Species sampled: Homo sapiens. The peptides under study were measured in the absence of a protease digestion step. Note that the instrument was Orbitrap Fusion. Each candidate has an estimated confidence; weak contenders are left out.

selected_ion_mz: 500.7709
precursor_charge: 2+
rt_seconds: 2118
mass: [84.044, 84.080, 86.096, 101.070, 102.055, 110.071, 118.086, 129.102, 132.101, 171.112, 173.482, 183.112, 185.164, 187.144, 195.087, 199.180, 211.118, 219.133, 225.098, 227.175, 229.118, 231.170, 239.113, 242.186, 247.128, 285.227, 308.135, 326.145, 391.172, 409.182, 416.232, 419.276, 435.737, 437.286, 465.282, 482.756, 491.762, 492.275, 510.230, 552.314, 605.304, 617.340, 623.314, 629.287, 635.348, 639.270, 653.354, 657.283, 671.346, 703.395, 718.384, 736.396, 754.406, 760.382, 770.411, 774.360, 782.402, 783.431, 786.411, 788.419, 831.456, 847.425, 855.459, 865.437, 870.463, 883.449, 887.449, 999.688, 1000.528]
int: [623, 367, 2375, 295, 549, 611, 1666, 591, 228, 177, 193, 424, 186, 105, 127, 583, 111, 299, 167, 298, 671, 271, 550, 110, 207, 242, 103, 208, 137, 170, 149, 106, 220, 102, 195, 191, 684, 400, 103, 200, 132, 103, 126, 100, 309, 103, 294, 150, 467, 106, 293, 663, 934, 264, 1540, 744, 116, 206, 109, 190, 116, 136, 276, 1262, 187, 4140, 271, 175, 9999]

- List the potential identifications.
    LLTHSTTEV 0.99

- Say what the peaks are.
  [(118.09, "y_1"), (247.13, "y_2"), (774.36, "y_7"), (887.45, "y_8"), (227.18, "b_2"), (465.28, "b_4"), (552.31, "b_5"), (653.35, "b_6"), (754.41, "b_7"), (883.45, "b_8"), (229.12, "y_2-H2O"), (635.35, "b_6-H2O"), (736.40, "b_7-H2O"), (865.44, "b_8-H2O"), (199.18, "a_2"), (437.29, "a_4"), (855.46, "a_8"), (491.76, "prec-H2O 2+"), (1000.53, "prec"), (211.12, "int(TH-CO)"), (225.10, "int(HS)"), (239.11, "int(TH)"), (308.14, "int(THS-H2O)"), (326.15, "int(THS)"), (84.04, "immonium E-H2O"), (86.10, "immonium L/I"), (102.06, "immonium E"), (110.07, "immonium H")]

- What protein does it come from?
  General transcription factor II-I (GTF2I, P78347), residues 543 to 551.

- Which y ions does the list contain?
  y1, y2, y7 and y8.

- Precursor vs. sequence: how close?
  The expected m/z is 500.7691, making the error +3.6 ppm.

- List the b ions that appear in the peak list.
  b2, b4, b5, b6, b7 and b8.